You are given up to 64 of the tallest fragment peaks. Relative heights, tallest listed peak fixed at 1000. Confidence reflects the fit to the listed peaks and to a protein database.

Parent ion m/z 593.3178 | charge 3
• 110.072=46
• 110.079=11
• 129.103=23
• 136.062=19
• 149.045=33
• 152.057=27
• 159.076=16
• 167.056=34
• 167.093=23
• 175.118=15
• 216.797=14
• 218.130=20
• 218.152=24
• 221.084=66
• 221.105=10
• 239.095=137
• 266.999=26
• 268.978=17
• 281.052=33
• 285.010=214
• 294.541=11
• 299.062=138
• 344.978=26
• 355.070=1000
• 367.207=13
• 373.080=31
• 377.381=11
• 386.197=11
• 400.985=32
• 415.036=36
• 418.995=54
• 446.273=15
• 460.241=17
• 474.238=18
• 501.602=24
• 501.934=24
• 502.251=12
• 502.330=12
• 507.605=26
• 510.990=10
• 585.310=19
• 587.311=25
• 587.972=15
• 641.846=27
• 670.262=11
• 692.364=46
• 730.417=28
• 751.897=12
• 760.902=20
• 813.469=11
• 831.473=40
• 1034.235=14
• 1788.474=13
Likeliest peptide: ASVHTLSGH[Carbamidomethyl]TNAVATVR (weak)
Fragment annotation: y13²⁺ at 692.36; imm H at 110.07; y8 at 831.47; y7 at 730.42; y12²⁺ at 641.85; y14³⁺ at 507.61; prec-H2O³⁺ at 587.31; y14²⁺ at 760.90; y11²⁺ at 585.31; b9²⁺ at 474.24; b2 at 159.08; y4 at 446.27; y1 at 175.12; y14-H2O²⁺ at 751.90; y8-H2O at 813.47

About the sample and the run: The sample material stems from Homo sapiens. The digesting enzyme was trypsin. Mass spectrometer Q Exactive, fragmentation HCD.